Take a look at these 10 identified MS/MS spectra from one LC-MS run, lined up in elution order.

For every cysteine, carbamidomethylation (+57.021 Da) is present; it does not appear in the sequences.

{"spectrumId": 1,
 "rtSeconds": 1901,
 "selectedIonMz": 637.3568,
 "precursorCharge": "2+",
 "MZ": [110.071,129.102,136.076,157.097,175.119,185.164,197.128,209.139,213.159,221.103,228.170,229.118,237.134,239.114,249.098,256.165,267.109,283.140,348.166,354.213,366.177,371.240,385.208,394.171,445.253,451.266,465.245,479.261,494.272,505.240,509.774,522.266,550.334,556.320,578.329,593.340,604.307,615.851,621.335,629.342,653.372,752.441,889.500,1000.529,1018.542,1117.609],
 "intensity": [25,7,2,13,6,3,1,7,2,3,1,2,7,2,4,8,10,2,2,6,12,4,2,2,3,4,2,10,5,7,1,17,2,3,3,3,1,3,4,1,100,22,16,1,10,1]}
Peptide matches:
- [Carbamyl]-LVEHVPGQPVR, probability 99%
Chemical formula: C56H92N18O16
Ion assignments:
immonium H	110.071
a(1)	129.102
b(1)	157.097
y(1)	175.119
VP internal	197.128
HV-CO internal	209.139
a(2)	228.170
VE internal	229.118
HV internal	237.134
EH-CO internal	239.114
EH-H2O internal	249.098
b(2)	256.165
EH internal	267.109
PGQ internal	283.140
VEH-H2O internal	348.166
y(3)-NH3	354.213
VEH internal	366.177
y(3)	371.240
b(3)	385.208
y(8)(2+)	445.253
VEHV internal	465.245
PGQPV internal	479.261
a(4)	494.272
y(9)(2+)	509.774
b(4)	522.266
y(5)	556.320
a(5)	593.340
b(5)	621.335
y(6)	653.372
y(7)	752.441
y(8)	889.500
b(9)	1000.529
y(9)	1018.542
y(10)	1117.609

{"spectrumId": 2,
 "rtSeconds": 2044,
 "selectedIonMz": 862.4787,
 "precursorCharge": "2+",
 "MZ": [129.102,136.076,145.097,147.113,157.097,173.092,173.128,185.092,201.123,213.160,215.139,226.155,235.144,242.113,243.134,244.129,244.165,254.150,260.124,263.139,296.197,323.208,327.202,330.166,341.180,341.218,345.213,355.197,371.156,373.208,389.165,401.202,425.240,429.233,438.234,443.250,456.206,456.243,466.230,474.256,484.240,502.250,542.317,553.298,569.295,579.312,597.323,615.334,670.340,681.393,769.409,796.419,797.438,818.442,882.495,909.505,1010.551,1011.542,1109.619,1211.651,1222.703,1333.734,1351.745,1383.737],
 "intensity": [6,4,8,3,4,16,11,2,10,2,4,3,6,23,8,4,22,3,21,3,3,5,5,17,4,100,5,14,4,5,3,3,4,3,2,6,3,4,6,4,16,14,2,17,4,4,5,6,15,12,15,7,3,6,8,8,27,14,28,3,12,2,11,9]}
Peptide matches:
- TASIEIVTLDKPDPPK, probability 99%
Chemical formula: C77H130N18O26
Ion assignments:
y(1)-H2O	129.102
a(2)	145.097
y(1)	147.113
b(2)	173.092
SI-CO internal	173.128
SI internal	201.123
IV internal	213.160
TL internal	215.139
y(2)-H2O	226.155
b(3)-H2O	242.113
IE internal	243.134
DK internal	244.129
y(2)	244.165
b(3)	260.124
y(3)-H2O	323.208
SIE internal	330.166
DKP internal	341.180
y(3)	341.218
a(4)	345.213
b(4)-H2O	355.197
b(4)	373.208
ASIE internal	401.202
VTLD internal	429.233
y(4)-H2O	438.234
SIEI internal	443.250
DKPD internal	456.206
y(4)	456.243
a(5)	474.256
b(5)-H2O	484.240
b(5)	502.250
y(5)	553.298
b(6)-H2O	597.323
b(6)	615.334
y(6)	681.393
y(7)	796.419
b(8)-H2O	797.438
y(8)	909.505
y(9)	1010.551
y(10)	1109.619
y(11)	1222.703
y(12)-H2O	1333.734
y(12)	1351.745
b(13)	1383.737

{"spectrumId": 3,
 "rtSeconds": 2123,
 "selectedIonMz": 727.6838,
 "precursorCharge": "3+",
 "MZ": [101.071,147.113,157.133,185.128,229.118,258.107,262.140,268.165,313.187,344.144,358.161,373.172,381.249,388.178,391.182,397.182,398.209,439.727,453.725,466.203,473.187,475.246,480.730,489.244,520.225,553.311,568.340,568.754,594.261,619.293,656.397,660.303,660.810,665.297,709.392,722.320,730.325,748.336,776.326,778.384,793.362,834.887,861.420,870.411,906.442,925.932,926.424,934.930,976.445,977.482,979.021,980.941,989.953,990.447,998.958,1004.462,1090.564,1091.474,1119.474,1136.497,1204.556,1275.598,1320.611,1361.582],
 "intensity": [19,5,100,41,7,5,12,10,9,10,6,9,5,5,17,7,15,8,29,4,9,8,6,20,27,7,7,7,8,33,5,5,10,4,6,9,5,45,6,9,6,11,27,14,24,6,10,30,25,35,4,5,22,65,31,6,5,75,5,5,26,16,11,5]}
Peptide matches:
- ALQEAHQQALDDLQ[Deamidated]VEEDK, probability 99%
Chemical formula: C91H145N25O37
Ion assignments:
immonium Q	101.071
y(1)	147.113
a(2)	157.133
b(2)	185.128
LD internal	229.118
QE internal	258.107
y(2)	262.140
b(3)	313.187
LDD internal	344.144
DLQ[Deamidated] internal	358.161
y(3)-H2O	373.172
y(3)	391.182
b(8)(2+)	453.725
QEAH internal	466.203
DDLQ[Deamidated] internal	473.187
b(9)-NH3(2+)	480.730
b(9)(2+)	489.244
y(4)	520.225
y(5)	619.293
b(12)(2+)	660.810
y(6)-H2O	730.325
y(6)	748.336
b(7)	778.384
y(14)(2+)	834.887
y(7)	861.420
y(15)(2+)	870.411
b(8)	906.442
y(16)-H2O(2+)	925.932
y(16)-NH3(2+)	926.424
y(16)(2+)	934.930
y(8)	976.445
b(9)	977.482
y(17)-H2O(2+)	989.953
y(17)-NH3(2+)	990.447
y(17)(2+)	998.958
b(10)	1090.564
y(9)	1091.474
y(10)	1204.556
y(11)	1275.598
b(12)	1320.611

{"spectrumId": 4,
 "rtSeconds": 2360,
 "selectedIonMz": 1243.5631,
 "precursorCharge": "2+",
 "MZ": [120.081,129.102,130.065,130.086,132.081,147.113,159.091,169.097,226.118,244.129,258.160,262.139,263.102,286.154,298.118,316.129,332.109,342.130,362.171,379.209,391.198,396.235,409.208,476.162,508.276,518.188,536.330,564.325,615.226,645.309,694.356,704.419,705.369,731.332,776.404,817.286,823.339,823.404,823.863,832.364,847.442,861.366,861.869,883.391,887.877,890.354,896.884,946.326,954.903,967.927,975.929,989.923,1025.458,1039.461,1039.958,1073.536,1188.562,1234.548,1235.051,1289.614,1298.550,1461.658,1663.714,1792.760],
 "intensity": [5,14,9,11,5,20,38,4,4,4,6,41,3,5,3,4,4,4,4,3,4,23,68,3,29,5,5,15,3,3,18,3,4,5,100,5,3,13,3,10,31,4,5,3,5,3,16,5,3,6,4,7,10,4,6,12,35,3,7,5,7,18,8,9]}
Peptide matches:
- APARPAPDAPEDTGDSDEWVFDK, probability 99%
Chemical formula: C108H156N28O40
Ion assignments:
immonium F	120.081
y(1)-H2O	129.102
y(1)-NH3	130.086
y(1)	147.113
immonium W	159.091
b(2)	169.097
y(2)-H2O	244.129
WV-CO internal	258.160
y(2)	262.139
FD internal	263.102
WV internal	286.154
EW-H2O internal	298.118
EW internal	316.129
SDE internal	332.109
PED internal	342.130
VFD internal	362.171
b(4)-NH3	379.209
y(3)-H2O	391.198
b(4)	396.235
y(3)	409.208
y(4)	508.276
SDEW internal	518.188
a(6)	536.330
b(6)	564.325
PEDTGD internal	615.226
b(13)(2+)	645.309
y(5)	694.356
b(15)(2+)	731.332
b(8)	776.404
y(6)	823.404
b(17)(2+)	832.364
b(9)	847.442
b(18)-H2O(2+)	887.877
b(18)(2+)	896.884
b(19)(2+)	989.923
y(8)	1025.458
b(20)(2+)	1039.461
b(20)(2+) M+1	1039.958
b(11)	1073.536
b(12)	1188.562
prec-H2O(2+)	1234.548
prec-NH3(2+)	1235.051
b(13)	1289.614
y(11)	1298.550
b(15)	1461.658
b(17)	1663.714
b(18)	1792.760

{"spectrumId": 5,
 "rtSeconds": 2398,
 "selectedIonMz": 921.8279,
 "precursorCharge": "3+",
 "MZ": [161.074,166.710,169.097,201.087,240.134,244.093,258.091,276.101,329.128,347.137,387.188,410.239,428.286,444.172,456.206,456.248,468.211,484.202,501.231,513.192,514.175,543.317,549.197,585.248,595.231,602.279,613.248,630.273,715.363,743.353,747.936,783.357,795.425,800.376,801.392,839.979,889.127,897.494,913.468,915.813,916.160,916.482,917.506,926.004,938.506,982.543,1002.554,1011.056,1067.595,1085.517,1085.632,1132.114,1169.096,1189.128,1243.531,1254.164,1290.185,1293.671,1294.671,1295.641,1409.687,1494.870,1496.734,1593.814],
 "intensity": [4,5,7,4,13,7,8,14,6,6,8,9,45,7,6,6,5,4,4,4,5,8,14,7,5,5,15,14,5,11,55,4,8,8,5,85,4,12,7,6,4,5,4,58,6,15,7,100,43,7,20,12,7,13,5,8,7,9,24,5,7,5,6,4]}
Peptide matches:
- VSAENEIGIGDPSPPSKPVFAKDPIAK, probability 90%
Chemical formula: C124H199N31O40
Ion assignments:
b(2)-H2O	169.097
AE internal	201.087
b(3)-H2O	240.134
EN internal	244.093
b(4)	387.188
PPSK internal	410.239
y(4)	428.286
AENE internal	444.172
b(5)-NH3	484.202
b(5)	501.231
y(5)	543.317
a(6)	602.279
b(6)-NH3	613.248
b(6)	630.273
a(7)	715.363
b(7)	743.353
y(14)(2+)	747.936
b(8)-NH3	783.357
b(8)	800.376
y(16)(2+)	839.979
y(17)(2+)	897.494
b(9)	913.468
prec-H2O(3+)	915.813
y(18)(2+)	926.004
y(19)(2+)	982.543
y(20)-NH3(2+)	1002.554
y(20)(2+)	1011.056
y(21)(2+)	1067.595
b(11)	1085.517
y(10)	1085.632
y(22)(2+)	1132.114
y(23)(2+)	1189.128
y(14)	1494.870

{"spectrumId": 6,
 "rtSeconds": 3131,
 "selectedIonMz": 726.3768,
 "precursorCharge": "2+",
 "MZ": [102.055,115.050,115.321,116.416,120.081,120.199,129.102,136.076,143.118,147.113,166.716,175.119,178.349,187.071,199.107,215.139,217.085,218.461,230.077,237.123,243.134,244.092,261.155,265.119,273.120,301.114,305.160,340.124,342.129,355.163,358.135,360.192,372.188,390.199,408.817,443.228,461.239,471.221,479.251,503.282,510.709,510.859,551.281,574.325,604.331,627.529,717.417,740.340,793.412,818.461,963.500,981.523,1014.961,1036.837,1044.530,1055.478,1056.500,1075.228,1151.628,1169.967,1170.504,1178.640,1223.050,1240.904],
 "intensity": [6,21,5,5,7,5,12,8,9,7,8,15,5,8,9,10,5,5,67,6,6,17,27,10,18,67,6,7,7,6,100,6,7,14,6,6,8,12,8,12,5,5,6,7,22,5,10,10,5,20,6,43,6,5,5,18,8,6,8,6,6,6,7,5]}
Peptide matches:
- [Carbamyl]-ADAGIYTITLENK, probability 99%
Chemical formula: C63H102N16O23
Ion assignments:
immonium E	102.055
b(1)	115.050
y(1)-H2O	129.102
immonium Y	136.076
y(1)	147.113
DA internal	187.071
TI internal	215.139
b(2)	230.077
YT-CO internal	237.123
LE internal	243.134
EN internal	244.092
y(2)	261.155
YT internal	265.119
a(3)	273.120
b(3)	301.114
b(4)-H2O	340.124
b(4)	358.135
y(3)-H2O	372.188
y(3)	390.199
b(5)	471.221
YTIT internal	479.251
y(4)	503.282
y(5)	604.331
y(6)	717.417
y(7)	818.461
y(8)	981.523
b(10)-H2O	1044.530
y(10)	1151.628

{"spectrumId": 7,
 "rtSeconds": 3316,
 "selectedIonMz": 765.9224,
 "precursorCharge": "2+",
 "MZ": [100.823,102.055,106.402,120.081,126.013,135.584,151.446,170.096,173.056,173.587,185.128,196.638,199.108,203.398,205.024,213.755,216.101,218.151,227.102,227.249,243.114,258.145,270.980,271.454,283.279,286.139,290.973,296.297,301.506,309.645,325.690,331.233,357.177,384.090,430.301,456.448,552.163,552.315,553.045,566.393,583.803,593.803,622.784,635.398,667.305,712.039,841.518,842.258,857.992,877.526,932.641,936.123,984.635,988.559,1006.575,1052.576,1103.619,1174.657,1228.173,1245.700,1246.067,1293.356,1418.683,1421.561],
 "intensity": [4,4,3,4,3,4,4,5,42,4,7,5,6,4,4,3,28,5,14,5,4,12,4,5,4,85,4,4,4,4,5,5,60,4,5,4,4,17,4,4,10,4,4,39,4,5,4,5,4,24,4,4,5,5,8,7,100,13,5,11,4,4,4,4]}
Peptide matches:
- [Carbamyl]-EIAAPELEPLHLR, probability 99%
Chemical formula: C68H111N19O21
Ion assignments:
immonium E	102.055
b(1)	173.056
IA internal	185.128
PE-CO internal	199.108
PE internal	227.102
a(2)	258.145
b(2)	286.139
b(3)	357.177
y(9)(2+)	552.315
y(5)	635.398
y(7)	877.526
y(8)-H2O	988.559
y(8)	1006.575
y(9)	1103.619
y(10)	1174.657
y(11)	1245.700

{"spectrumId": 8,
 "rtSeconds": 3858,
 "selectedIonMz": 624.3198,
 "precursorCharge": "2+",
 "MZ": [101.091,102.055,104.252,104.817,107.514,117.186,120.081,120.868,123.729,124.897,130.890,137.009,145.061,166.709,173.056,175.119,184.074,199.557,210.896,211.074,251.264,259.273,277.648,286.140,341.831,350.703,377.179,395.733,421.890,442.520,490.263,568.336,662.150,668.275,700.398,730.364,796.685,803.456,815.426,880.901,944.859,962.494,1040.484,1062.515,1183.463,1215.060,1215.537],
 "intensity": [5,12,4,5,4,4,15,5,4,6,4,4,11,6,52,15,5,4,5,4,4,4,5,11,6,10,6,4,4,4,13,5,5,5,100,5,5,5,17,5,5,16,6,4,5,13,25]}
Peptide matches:
- [Carbamyl]-ELFDPIISDR, probability 99%
Chemical formula: C55H86N14O19
Ion assignments:
immonium E	102.055
immonium F	120.081
a(1)	145.061
b(1)	173.056
y(1)	175.119
b(2)	286.140
y(6)(2+)	350.703
y(3)	377.179
y(4)	490.263
y(6)	700.398
y(7)	815.426
y(8)	962.494

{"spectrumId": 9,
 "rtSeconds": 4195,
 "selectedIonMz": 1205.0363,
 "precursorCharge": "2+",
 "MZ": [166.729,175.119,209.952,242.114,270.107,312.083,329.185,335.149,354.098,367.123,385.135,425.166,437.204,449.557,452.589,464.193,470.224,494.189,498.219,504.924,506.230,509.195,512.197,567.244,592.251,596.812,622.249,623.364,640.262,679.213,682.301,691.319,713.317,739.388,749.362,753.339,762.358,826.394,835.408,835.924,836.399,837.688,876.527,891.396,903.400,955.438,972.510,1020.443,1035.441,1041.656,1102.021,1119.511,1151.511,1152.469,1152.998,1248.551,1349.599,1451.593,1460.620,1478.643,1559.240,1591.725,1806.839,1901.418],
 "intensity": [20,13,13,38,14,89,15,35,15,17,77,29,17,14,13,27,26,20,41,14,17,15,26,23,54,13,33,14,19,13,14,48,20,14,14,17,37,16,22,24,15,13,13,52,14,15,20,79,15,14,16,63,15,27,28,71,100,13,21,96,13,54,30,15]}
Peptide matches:
- [Acetyl]-M[Oxidation]DADLSQLQTEVEEAVQECR, probability 99%
Chemical formula: C96H157N27O41S2
Ion assignments:
y(1)	175.119
LSQ internal	329.185
y(2)	335.149
y(3)	464.193
y(4)	592.251
y(5)	691.319
y(6)	762.358
y(7)	891.396
y(8)	1020.443
y(9)	1119.511
y(10)	1248.551
y(11)	1349.599
y(12)-NH3	1460.620

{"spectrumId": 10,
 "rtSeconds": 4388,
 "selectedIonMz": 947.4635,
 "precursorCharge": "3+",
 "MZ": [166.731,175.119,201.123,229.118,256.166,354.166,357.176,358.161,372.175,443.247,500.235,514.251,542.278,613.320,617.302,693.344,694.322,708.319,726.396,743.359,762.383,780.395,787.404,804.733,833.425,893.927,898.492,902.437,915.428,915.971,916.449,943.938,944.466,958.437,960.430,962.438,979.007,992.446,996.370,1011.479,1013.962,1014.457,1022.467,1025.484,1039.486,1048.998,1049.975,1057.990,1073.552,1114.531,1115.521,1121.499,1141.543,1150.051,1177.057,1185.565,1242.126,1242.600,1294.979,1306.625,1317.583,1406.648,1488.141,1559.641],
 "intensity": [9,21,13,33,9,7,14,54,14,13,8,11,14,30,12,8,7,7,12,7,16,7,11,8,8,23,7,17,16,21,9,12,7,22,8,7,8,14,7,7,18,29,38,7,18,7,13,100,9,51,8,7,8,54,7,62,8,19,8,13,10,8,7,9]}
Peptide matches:
- VEQ[Deamidated]IAAIAQELNELDYHDAVNVNDR, probability 99%
Chemical formula: C121H190N34O45
Ion assignments:
y(1)	175.119
a(2)	201.123
b(2)	229.118
IAA internal	256.166
EQ[Deamidated]I-H2O internal	354.166
ELN internal	357.176
b(3)	358.161
EQ[Deamidated]I internal	372.175
b(5)	542.278
b(6)	613.320
y(5)	617.302
b(7)	726.396
y(7)	787.404
y(15)(2+)	893.927
y(8)	902.437
y(16)(2+)	958.437
y(17)-NH3(2+)	1013.962
y(17)-NH3(2+) M+1	1014.457
y(17)(2+)	1022.467
y(9)	1039.486
y(18)-H2O(2+)	1048.998
y(18)(2+)	1057.990
y(19)(2+)	1114.531
y(20)-NH3(2+)	1141.543
y(20)(2+)	1150.051
y(21)-NH3(2+)	1177.057
y(21)(2+)	1185.565
y(22)(2+)	1242.126
y(23)(2+)	1306.625
y(11)	1317.583

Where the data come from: Sample organism: Homo sapiens. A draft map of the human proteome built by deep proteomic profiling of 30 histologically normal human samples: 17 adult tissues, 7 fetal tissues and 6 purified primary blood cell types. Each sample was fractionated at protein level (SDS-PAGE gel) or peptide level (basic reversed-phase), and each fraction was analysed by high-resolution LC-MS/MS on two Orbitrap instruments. Sample details: clinical group: histologically normal; time: adult; material: heart; extract: basic reversed-phase peptide fractionation; method: basic reversed-phase fractionation, LTQ Orbitrap Velos; fraction: 05. Peptides were generated by digestion with trypsin. Tandem mass spectra were obtained by HCD.